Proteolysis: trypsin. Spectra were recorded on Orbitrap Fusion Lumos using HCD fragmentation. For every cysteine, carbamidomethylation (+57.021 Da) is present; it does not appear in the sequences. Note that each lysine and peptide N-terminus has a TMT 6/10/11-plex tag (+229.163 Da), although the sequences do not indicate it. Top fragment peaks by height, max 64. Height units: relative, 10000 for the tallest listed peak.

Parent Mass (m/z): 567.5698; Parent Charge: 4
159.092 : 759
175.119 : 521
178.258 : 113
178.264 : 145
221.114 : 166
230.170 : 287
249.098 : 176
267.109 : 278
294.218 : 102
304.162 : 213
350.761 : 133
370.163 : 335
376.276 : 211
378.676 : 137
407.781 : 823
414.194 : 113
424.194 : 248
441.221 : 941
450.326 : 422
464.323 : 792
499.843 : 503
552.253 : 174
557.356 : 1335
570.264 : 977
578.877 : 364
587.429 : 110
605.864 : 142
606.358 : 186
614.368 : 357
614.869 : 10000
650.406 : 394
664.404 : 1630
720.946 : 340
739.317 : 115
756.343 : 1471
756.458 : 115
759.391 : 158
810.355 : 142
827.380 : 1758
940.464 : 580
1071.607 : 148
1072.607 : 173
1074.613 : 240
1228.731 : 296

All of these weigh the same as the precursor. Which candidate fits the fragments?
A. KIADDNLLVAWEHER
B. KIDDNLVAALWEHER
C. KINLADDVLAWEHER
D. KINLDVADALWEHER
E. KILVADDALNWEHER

The answer is KINLADDVLAWEHER, option C. A count of matched b and y ions gives 16 for A, 13 for B, 22 for C, 15 for D and 11 for E.

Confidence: 99%
Annotation:
| m/z | ion |
|---|---|
| 175.119 | y1 +R |
| 304.162 | y2 +E |
| 441.221 | y3 +H |
| 221.114 | y3^2 |
| 570.264 | y4 +E |
| 756.343 | y5 +W |
| 378.676 | y5^2 |
| 827.380 | y6 +A |
| 414.194 | y6^2 |
| 940.464 | y7 +L |
| 587.429 | b1 +K |
| 294.218 | b1^2 |
| 350.761 | b2^2 +I |
| 407.781 | b3^2 +N |
| 464.323 | b4^2 +L |
| 499.843 | b5^2 +A |
| 557.356 | b6^2 +D |
| 1228.731 | b7 +D |
| 614.869 | b7^2 |
| 664.404 | b8^2 +V |
| 720.946 | b9^2 +L |
| 756.458 | b10^2 +A |
| 424.194 | y3-NH3 |
| 552.253 | y4-H2O |
| 739.317 | y5-NH3 |
| 370.163 | y5-NH3^2 |
| 810.355 | y6-NH3 |
| 605.864 | b7-H2O^2 |
| 606.358 | b7-NH3^2 |
| 249.098 | EH-H2O internal |
| 267.109 | EH internal |
| 159.092 | imm. W |
| 230.170 | intact tag |